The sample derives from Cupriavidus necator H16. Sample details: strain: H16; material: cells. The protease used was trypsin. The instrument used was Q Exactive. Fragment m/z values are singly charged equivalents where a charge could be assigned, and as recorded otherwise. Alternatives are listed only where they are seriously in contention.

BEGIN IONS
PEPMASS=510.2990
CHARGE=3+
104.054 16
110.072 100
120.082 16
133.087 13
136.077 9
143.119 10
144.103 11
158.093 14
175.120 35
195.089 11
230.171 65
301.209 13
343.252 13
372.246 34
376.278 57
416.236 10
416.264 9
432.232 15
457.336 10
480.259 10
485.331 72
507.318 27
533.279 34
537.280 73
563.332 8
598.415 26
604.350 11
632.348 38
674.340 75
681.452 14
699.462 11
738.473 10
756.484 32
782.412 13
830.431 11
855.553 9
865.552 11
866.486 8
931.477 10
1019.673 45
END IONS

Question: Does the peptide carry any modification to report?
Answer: Yes (a TMT 6/10/11-plex tag on the N-terminus).

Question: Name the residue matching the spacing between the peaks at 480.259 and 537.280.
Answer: Taking the difference yields 57.021, in agreement with glycine (G), residue mass 57.021.

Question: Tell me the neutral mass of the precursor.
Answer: Using (m/z − 1.00728) × 3, the mass is 1527.875 Da.

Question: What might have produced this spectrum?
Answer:
1) (tmt)-AALITGVHGFTGR | 0.99

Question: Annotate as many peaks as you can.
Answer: 110.072 immonium H, 674.340 y6, 537.280 y5, 485.331 b3, 230.171 cleaved tag, 175.120 y1, 372.246 b2, 756.484 b6, 598.415 b4, 120.082 immonium F, 681.452 b5-H2O, 158.093 y1-NH3, 301.209 b1, 195.089 HG internal, 699.462 b5, 830.431 y8, 931.477 y9, 480.259 y4, 457.336 a3, 738.473 b6-H2O, 855.553 b7

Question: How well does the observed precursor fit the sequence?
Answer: The theoretical m/z is 510.2981, which gives an error of +1.8 ppm.